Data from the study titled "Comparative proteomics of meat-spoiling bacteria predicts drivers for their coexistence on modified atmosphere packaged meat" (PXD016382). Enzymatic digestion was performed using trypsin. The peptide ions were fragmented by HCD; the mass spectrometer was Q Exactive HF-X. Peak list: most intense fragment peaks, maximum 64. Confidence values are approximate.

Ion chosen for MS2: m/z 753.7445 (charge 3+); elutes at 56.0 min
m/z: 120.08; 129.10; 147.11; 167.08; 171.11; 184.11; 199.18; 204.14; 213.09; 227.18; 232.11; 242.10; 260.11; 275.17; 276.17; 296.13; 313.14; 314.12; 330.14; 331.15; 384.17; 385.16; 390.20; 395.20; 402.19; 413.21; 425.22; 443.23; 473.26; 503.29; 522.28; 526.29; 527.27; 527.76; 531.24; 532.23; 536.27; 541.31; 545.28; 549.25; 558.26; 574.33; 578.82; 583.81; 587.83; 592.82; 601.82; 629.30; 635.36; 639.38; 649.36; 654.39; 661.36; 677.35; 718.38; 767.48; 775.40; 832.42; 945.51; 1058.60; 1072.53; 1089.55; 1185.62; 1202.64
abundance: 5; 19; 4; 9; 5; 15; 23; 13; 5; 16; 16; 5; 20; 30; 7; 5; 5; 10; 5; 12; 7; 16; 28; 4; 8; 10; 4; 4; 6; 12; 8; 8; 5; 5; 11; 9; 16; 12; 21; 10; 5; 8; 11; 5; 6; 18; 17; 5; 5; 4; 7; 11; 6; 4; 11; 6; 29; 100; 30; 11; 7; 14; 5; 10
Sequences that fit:
- (-17.03)-QM(+15.99)AAFKPDTVILLGGGSALDAGK (likely, 65%)
- (-17.03)-QMAAFKP(+15.99)DTVILLGGGSALDAGK (long shot, 20%)
Too few site-determining ions to place the modification firmly.
Taxon: Leuconostoc gelidum
Precursor neutral mass: 2258.212 Da
Matched peaks, assuming the first: 120.08 = Imm-F | 129.10 = y1-H2O | 147.11 = y1 | 204.14 = y2 | 275.17 = y3 | 390.20 = y4 | 413.21 = int(PDTV) | 473.26 = y11²⁺ | 503.29 = y5 | 526.29 = int(PDTVI) | 574.33 = y6 | 639.38 = int(PDTVIL) | 661.36 = y7 | 718.38 = y8 | 775.40 = y9 | 832.42 = y10 | 945.51 = y11 | 1058.60 = y12